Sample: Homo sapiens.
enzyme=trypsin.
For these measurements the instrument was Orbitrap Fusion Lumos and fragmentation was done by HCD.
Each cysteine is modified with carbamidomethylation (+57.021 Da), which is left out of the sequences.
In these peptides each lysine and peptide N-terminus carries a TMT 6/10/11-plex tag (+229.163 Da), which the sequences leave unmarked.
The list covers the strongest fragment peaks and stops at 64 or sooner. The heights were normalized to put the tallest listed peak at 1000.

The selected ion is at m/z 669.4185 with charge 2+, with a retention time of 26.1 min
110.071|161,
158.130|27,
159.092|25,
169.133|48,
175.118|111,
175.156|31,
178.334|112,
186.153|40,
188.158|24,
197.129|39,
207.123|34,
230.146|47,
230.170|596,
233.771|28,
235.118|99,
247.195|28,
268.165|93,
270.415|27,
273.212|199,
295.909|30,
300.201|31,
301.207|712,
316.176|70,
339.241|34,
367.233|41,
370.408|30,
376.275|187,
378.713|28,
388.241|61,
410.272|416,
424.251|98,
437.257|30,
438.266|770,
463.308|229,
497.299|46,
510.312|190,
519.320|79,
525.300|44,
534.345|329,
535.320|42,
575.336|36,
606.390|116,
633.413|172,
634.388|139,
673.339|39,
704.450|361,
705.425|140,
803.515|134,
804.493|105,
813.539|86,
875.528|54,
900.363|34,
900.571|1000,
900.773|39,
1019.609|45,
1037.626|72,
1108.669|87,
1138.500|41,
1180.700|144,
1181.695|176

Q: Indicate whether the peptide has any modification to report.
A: No, there is none to report.

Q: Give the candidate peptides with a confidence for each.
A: AHPVAVASK (almost certain)

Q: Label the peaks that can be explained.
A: 376.275 (y(1)), 463.308 (y(2)), 534.345 (y(3)), 633.413 (y(4)), 704.450 (y(5)), 803.515 (y(6)), 900.571 (y(7)), 1037.626 (y(8)), 519.320 (y(8) 2+), 301.207 (b(1)), 438.266 (b(2)), 535.320 (b(3)), 634.388 (b(4)), 705.425 (b(5)), 804.493 (b(6)), 875.528 (b(7)), 510.312 (y(8)-H2O 2+), 273.212 (a(1)), 410.272 (a(2)), 606.390 (a(4)), 169.133 (internal PV-CO), 197.129 (internal PV), 207.123 (internal HP-CO), 235.118 (internal HP), 268.165 (internal PVA), 367.233 (internal PVAV), 525.300 (internal PVAVAS), 110.071 (H immonium), 230.170 (intact tag)

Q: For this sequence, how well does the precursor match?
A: The error is -0.6 ppm, given a calculated m/z of 669.4189.